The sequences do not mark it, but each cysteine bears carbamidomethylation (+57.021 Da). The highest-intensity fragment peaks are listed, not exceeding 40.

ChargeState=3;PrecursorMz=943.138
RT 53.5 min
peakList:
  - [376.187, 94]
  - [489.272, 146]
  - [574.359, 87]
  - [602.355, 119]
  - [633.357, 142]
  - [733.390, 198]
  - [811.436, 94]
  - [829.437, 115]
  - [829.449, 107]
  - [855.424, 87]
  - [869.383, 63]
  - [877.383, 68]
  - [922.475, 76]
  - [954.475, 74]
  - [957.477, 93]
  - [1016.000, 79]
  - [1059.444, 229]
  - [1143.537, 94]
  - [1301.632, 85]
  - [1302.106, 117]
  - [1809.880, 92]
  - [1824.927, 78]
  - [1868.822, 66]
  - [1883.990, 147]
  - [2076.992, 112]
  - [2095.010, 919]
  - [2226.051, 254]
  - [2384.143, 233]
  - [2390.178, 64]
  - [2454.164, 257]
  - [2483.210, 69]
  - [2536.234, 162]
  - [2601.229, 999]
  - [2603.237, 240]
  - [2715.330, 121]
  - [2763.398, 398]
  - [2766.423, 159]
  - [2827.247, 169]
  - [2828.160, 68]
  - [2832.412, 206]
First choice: LLFDLMPQLKEEDM[+15.9949]AEM[+15.9949]KPIEFK - probable, 90%
Calculated monoisotopic mass: 2826.3894 Da
Cleavages seen: 6 of 22
Observed mass: 2826.392 Da
Order not fixed by the main ion series: P7-K18, P19-K23
Peak assignments:
mz,ion
633.357,y5
2095.010,y17
2226.051,y18
2454.164,y20
2601.229,y21
489.272,b4
602.355,b5
733.390,b6
2076.992,y17-H2O
574.359,a5
376.187,internal LFD

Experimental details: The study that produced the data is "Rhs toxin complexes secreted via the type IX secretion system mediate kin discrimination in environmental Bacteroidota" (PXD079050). Sample species: Chryseobacterium nematophagum. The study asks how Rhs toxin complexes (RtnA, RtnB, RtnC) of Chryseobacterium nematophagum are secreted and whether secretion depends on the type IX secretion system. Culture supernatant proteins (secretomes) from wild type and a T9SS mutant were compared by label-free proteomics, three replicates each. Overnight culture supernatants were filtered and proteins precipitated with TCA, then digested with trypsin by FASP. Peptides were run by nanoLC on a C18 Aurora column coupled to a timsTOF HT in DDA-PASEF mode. Sample details: material: culture supernatant (secreted proteins); time: overnight culture; extract: TCA precipitation. enzyme=trypsin. The instrument in this experiment was timsTOF HT.